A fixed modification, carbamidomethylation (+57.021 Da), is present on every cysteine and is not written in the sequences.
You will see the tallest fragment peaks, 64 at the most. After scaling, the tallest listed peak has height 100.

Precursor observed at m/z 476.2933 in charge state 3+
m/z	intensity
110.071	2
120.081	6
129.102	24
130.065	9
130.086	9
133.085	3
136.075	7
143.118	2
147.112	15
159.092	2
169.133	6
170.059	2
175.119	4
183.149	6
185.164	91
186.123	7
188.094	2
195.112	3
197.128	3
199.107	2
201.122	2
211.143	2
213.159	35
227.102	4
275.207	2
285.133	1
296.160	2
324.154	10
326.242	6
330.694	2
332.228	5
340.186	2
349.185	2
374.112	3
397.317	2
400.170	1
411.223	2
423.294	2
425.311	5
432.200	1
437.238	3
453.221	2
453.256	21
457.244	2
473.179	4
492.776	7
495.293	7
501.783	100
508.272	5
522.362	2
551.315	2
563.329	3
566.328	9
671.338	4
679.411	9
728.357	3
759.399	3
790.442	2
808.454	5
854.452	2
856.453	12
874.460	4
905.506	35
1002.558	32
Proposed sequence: LVIVPPELAYGKK
Chance of being right: 99%
PTMs: none
Molecular formula: C69H115N15O17
Monoisotopic mass: 1425.8595 Da
Precursor mass error: -1.0 ppm
Backbone bonds with an ion: 11 of 12
Protein match: Peptidyl-prolyl cis-trans isomerase FKBP16-4, chloroplastic (FKBP16-4, Q9SR70)
Protein positions: 184-196
Observed mass: 1425.858 Da
Order taken from the database: L1-V2
Marked peaks:
110.071	2	n/a
120.081	6	n/a
129.102	24	y1-H2O
130.065	9	n/a
130.086	9	y1-NH3
133.085	3	n/a
136.075	7	imm Y
143.118	2	n/a
147.112	15	y1
159.092	2	n/a
169.133	6	int(VP-CO)
170.059	2	n/a
175.119	4	n/a
183.149	6	n/a
185.164	91	a2
186.123	7	int(GK)
188.094	2	n/a
195.112	3	int(PP)
197.128	3	int(VP)
199.107	2	int(PE-CO)
201.122	2	n/a
211.143	2	n/a
213.159	35	b2
227.102	4	int(PE)
275.207	2	y2
285.133	1	n/a
296.160	2	n/a
324.154	10	int(PPE)
326.242	6	b3
330.694	2	n/a
332.228	5	y3
340.186	2	int(PEL)
349.185	2	int(YGK)
374.112	3	n/a
397.317	2	a4
400.170	1	n/a
411.223	2	int(PELA)
423.294	2	n/a
425.311	5	b4
432.200	1	n/a
437.238	3	int(PPEL)
453.221	2	n/a
453.256	21	y8++
457.244	2	n/a
473.179	4	n/a
492.776	7	y9-H2O++
495.293	7	y4
501.783	100	y9++
508.272	5	int(PPELA)
522.362	2	b5
551.315	2	y10++
563.329	3	n/a
566.328	9	y5
671.338	4	int(PPELAY)
679.411	9	y6
728.357	3	n/a
759.399	3	n/a
790.442	2	y7-H2O
808.454	5	y7
854.452	2	n/a
856.453	12	n/a
874.460	4	n/a
905.506	35	y8
1002.558	32	y9

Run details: Experimental condition: organism: Arabidopsis thaliana; strain: Col-0; material: purified chloroplasts from rosette leaves; time: about 9 weeks after sowing; medium: potting mix, short day (10 h light); extract: PreOmics iST lysis, S-trap tryptic digest. The peptides come from proteins digested with trypsin. Recorded with HCD fragmentation (instrument: Q Exactive HF).